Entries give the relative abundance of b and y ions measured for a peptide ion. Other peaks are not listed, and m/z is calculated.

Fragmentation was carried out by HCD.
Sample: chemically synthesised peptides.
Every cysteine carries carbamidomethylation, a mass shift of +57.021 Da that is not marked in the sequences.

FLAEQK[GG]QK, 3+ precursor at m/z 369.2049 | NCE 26
261.160[100] b2;
645.368[80] y4;
517.309[78] y3;
147.113[49] y1;
774.410[48] y5;
275.171[39] y2;
423.227[32] y6++;
845.448[32] y6;
332.197[26] b3;
461.239[16] b4;
387.709[8] y5++;
479.769[6] y7++

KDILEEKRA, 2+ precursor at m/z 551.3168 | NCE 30
973.531[100] y8;
745.420[88] y6;
632.336[85] y5;
858.504[81] y7;
357.213[38] b3;
244.129[33] b2;
487.269[32] y8++;
374.251[31] y3;
429.756[28] y7++;
503.294[24] y4;
728.383[20] b6;
506.793[16] b8++;
470.297[12] b4;
373.214[9] y6++;
246.156[7] y2

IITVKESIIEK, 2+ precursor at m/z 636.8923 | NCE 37
846.493[100] y7;
227.175[95] b2;
1046.609[92] y9;
147.113[77] y1;
718.398[74] y6;
276.155[57] y2;
589.356[47] y5;
328.223[42] b3;
771.461[39] b7;
389.239[36] y3;
523.808[32] y9++;
945.562[32] y8;
423.750[25] y7++;
580.350[19] y10++;
502.324[17] y4;
684.429[15] b6;
473.284[12] y8++;
884.545[10] b8

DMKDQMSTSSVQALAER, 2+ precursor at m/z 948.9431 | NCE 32
1148.591[100] y11;
1279.631[57] y12;
1522.688[46] b14;
960.511[42] y9;
490.197[38] b4;
1061.559[38] y10;
825.909[33] y15++;
1407.690[30] y13;
175.119[28] y1;
687.378[26] y6;
873.479[22] y8;
559.320[20] y5;
618.255[20] b5;
488.283[15] y4;
749.296[13] b6;
891.430[13] y16++;
786.447[12] y7;
304.162[11] y2;
247.075[6] b2;
836.328[4] b7;
705.305[2] b13++;
937.375[2] b8;
1024.407[1] b9;
1111.439[1] b10

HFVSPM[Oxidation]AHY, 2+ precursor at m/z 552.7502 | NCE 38
285.135[100] b2;
319.140[85] y2;
390.177[24] y3;
471.235[22] b4;
634.265[21] y5;
384.203[16] b3;
182.081[12] y1;
721.297[9] y6;
786.360[8] b7;
715.323[6] b6;
820.366[6] y7;
358.165[4] b6++;
967.434[4] y8;
284.648[3] b5++;
537.213[3] y4;
568.288[2] b5;
462.213[1] b8++;
484.221[1] y8++

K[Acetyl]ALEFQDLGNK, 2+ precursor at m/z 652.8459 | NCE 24
1063.542[100] y9;
242.150[68] b2;
950.458[54] y8;
821.415[51] y7;
355.234[43] b3;
261.156[25] y2;
1134.579[22] y10;
484.277[21] b4;
318.177[20] y3;
431.261[18] y4;
674.347[18] y6;
546.288[15] y5;
147.113[11] y1;
874.430[10] b7;
631.345[7] b5;
532.275[6] y9++;
987.515[6] b8;
759.404[5] b6;
1044.536[4] b9;
1158.579[4] b10

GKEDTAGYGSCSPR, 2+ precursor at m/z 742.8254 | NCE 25
883.373[100] y8;
1299.527[68] y12;
663.288[64] y6;
954.410[55] y9;
1170.484[52] y11;
1055.458[49] y10;
602.278[42] b6;
186.124[39] b2;
430.193[39] b4;
822.363[32] b8;
826.351[25] y7;
315.166[18] b3;
531.241[15] b5;
606.266[15] y5;
272.172[12] y2;
659.299[12] b7;
359.204[10] y3;
714.315[9] y13++;
519.234[8] y4;
879.384[8] b9;
650.267[7] y12++;
1213.479[7] b12;
966.416[6] b10;
1126.447[5] b11;
175.119[2] y1

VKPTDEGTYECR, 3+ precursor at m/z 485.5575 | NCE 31
627.255[100] y4;
464.192[99] y3;
335.150[52] y2;
314.131[47] y4++;
228.171[26] b2;
785.325[22] y6;
728.303[14] y5;
828.410[12] b8;
175.119[11] y1;
614.251[10] y10++;
1029.394[10] y8;
727.362[7] b7;
1130.442[7] y9;
678.298[6] y11++

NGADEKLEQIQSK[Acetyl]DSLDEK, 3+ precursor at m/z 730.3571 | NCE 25
963.463[100] y8;
973.981[75] y16++;
1091.521[48] y9;
985.458[46] b9;
706.325[35] y6;
493.233[29] b9++;
1009.500[29] y17++;
1098.543[29] b10;
876.431[26] y7;
546.264[22] y9++;
243.109[20] b3;
549.775[18] b10++;
613.804[18] b11++;
1038.011[18] y18++;
482.235[17] y8++;
602.806[16] y10++;
916.468[15] y15++;
172.072[14] b2;
276.155[14] y2;
591.298[14] y5;
857.400[13] b8;
147.113[12] y1;
391.182[11] y3;
657.320[11] b12++;
358.136[5] b4;
487.178[3] b5

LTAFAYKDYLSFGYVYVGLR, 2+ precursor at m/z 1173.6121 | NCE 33
1160.610[100] y10;
1551.784[76] y13;
1273.694[61] y11;
1436.757[59] y12;
1073.578[54] y9;
926.509[49] y8;
1679.879[30] y14;
910.467[27] b8;
175.119[25] y1;
345.224[23] y3;
607.356[23] y5;
840.443[23] y14++;
504.282[18] b5;
286.176[15] b3;
706.425[15] y6;
1842.943[15] y15;
433.245[14] b4;
921.975[13] y15++;
1031.028[13] y17++;
215.139[11] b2;
869.488[11] y7;
667.345[10] b6;
444.293[6] y4;
1066.546[6] y18++;
1186.614[6] b10;
957.493[4] y16++